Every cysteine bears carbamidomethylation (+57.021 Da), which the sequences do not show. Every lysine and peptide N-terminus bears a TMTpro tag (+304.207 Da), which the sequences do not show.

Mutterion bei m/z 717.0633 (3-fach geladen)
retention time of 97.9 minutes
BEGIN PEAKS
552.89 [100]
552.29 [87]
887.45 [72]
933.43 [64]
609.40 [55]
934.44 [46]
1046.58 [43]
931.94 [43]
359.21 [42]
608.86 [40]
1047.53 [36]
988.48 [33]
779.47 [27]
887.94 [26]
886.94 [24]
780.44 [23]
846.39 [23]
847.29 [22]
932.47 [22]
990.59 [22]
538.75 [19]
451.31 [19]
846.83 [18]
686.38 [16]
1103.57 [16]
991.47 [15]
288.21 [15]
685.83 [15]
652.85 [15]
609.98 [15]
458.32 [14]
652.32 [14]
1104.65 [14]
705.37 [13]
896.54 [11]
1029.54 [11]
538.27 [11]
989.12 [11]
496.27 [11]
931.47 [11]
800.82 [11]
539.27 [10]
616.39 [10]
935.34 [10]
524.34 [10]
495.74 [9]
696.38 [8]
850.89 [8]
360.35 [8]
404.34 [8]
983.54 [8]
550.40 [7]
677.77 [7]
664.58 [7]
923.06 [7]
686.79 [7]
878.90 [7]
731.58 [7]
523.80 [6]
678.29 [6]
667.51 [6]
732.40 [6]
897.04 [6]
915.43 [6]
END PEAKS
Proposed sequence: VFLDPNILSDDGTVALR
Confidence: confident
Molecular formula: C90[13C]7H158N22[15N]2O30
Matched intensity: 52%
Cleavages seen: 12 of 16
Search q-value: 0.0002
Protein match: Prolyl endopeptidase (PREP, P48147)
Precursor neutral mass: 2148.168 Da
Order taken from the database: F2-L3, P5-N6, G12-T13
Fragment matches:
552.29,b7 2+
933.43,y9
934.44,y9 M+1
1046.58,y10
931.94,b15 2+
359.21,y3
608.86,b8 2+
1047.53,y10 M+1
988.48,b16 2+
779.47,b4
886.94,b14-H2O 2+
846.39,y8
990.59,b6
1103.57,b7
991.47,b6 M+1
288.21,y2
685.83,y13 2+
652.85,b9 2+
458.32,y4
1104.65,b7 M+1
1029.54,y10-NH3
616.39,y6
360.35,y3 M+1
404.34,b1
664.58,b3
523.80,y10 2+
915.43,y9-H2O

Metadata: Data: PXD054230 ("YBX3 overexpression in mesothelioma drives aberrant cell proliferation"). The biological source of the sample is Homo sapiens. Experimental condition: material: cultured cells; mixed conditions: mesothelioma patient-derived cell lines 7T, 8T, 13T and healthy primary control cells. The sample was digested using trypsin. Mass spectrometer: Orbitrap Fusion Lumos. Fragmentation method: CID. Fragments were measured at unit resolution, so match them within 0.5 m/z.